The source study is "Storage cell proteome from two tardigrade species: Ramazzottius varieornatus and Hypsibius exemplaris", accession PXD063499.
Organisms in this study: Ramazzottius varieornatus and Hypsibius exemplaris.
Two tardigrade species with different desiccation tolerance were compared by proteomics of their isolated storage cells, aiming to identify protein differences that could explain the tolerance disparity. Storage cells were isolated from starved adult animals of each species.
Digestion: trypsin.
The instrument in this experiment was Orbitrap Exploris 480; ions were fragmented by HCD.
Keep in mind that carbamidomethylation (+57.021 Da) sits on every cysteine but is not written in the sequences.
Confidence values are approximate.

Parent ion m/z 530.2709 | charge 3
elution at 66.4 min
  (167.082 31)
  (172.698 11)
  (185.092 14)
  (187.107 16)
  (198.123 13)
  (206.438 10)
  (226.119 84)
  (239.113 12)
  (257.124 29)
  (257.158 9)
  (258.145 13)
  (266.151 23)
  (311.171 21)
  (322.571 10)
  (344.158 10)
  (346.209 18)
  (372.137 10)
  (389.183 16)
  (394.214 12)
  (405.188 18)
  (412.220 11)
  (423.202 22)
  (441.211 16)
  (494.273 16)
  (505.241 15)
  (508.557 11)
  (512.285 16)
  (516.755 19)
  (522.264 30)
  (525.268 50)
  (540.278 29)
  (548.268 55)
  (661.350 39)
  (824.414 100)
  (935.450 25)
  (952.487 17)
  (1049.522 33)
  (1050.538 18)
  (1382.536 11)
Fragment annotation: 824.414 [y7], 226.119 [internal PQ], 548.268 [y5], 525.268 [y9^2+], 661.350 [y6], 1049.522 [y9], 167.082 [internal PS-18], 522.264 [b6-18], 540.278 [b6], 257.124 [b3], 935.450 [y8-17], 423.202 [b5-18], 516.755 [y9-17^2+], 346.209 [y3], 952.487 [y8], 187.107 [internal SV], 441.211 [b5], 512.285 [a6], 389.183 [internal PQY], 185.092 [internal PS], 258.145 [y2-17], 198.123 [internal PQ-28], 239.113 [b3-18], 412.220 [internal SVPQ]
Interpretation: QGAPSVPQYLSDAQK
Certainty: 99%
Elemental formula: C69H109N19O24
Share of listed intensity explained: 78%
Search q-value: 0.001
Precursor neutral mass: 1587.791 Da
Residues whose order the peaks leave open: Q1-A3, P4-S5, S11-D12, A13-K15